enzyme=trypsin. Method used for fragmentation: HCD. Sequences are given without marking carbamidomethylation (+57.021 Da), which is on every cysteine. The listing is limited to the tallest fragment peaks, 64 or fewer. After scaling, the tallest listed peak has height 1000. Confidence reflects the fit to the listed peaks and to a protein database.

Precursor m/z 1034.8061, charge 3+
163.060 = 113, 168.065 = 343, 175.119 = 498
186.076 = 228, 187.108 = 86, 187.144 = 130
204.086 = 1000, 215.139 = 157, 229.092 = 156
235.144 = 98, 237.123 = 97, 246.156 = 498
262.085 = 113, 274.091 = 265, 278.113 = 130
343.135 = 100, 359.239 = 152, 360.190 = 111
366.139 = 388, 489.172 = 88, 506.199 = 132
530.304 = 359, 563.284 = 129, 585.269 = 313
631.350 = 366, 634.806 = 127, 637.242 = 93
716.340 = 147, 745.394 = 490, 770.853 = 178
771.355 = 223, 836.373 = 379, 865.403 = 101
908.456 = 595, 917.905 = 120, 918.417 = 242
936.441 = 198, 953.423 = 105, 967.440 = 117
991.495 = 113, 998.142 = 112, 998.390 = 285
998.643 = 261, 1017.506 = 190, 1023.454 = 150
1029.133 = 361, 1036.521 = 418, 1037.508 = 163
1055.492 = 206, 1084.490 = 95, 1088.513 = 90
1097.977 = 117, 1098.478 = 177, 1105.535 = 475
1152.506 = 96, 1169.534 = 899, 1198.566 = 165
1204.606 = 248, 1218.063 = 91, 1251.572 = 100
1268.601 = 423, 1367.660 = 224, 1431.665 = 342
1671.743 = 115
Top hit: ITYGQGSGTAVYNNNMYVNM(+15.99)YNTGNIAR [secure]
Mods: oxidation on M20 | Molecular formula: C132H200N38O45S2 | Bond coverage: 16 of 27 | Observed mass: 3101.396 Da | Order not shown by the fragments: I1-T2, Y3-Q5, G6-T9, V11-Y12, N13-M16, G24-N25
Ion assignments: y1 (175.119) | a2 (187.144) | b2 (215.139) | internal-NN (229.092) | y2 (246.156) | internal-NM(+15.99) (262.085) | internal-YN (278.113) | internal-NNN (343.135) | y3 (359.239) | b3-H2O (360.190) | internal-YNNN (506.199) | y5 (530.304) | b5 (563.284) | y10++ (585.269) | y6 (631.350) | y11++ (634.806) | y12++ (716.340) | y7 (745.394) | b9 (865.403) | y8 (908.456) | b10 (936.441) | y9-CH4SO (991.495) | b11-H2O (1017.506) | precursor-NH3+++ (1029.133) | y9 (1055.492) | y10-CH4SO (1105.535) | y10-NH3 (1152.506) | y10 (1169.534) | b12 (1198.566) | y11-CH4SO (1204.606) | y11-NH3 (1251.572) | y11 (1268.601) | y12-CH4SO (1367.660) | y12 (1431.665) | b16 (1671.743)